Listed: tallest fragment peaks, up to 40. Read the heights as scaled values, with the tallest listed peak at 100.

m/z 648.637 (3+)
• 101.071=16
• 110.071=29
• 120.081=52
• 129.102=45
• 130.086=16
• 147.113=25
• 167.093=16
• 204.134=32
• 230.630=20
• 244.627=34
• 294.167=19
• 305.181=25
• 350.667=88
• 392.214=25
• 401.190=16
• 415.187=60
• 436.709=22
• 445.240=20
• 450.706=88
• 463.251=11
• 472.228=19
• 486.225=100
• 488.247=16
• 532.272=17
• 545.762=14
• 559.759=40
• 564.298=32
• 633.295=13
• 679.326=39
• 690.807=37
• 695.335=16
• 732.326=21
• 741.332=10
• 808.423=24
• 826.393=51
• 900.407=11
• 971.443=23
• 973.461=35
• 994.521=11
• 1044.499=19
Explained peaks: {"H immonium": 110.07, "F immonium": 120.08, "y1-H2O": 129.10, "y1-NH3": 130.09, "y1": 147.11, "y2": 204.13, "b3 2+": 244.63, "b2": 294.17, "y3": 305.18, "b5 2+": 350.67, "y4": 392.21, "b6 2+": 415.19, "y5-H2O": 445.24, "b7 2+": 450.71, "y5": 463.25, "b8 2+": 486.23, "b3": 488.25, "b9 2+": 559.76, "y6": 564.30, "b10 2+": 633.30, "y7": 679.33, "b11 2+": 690.81, "b12-H2O 2+": 732.33, "b12 2+": 741.33, "y8": 826.39, "b7": 900.41, "b8": 971.44, "y9": 973.46, "y10": 1044.50}
Rank 1: HRH[Carbamidomethyl]PDEAAFFDTASTGK (moderate, 80%); alternatively H[Carbamidomethyl]RHPDEAAFFDTASTGK (very weak, 10%)
Species: Homo sapiens

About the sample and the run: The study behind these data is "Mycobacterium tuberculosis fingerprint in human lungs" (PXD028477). Species listed for the study: Homo sapiens and Mycobacterium tuberculosis H37Rv. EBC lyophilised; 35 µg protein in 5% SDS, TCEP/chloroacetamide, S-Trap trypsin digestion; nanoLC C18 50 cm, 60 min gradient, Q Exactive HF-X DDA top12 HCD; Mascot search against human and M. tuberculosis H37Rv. Conditions of this sample: material: exhaled breath condensate; extract: total protein, trypsin digest. Digestion protease: trypsin. The instrument used was Q Exactive HF-X.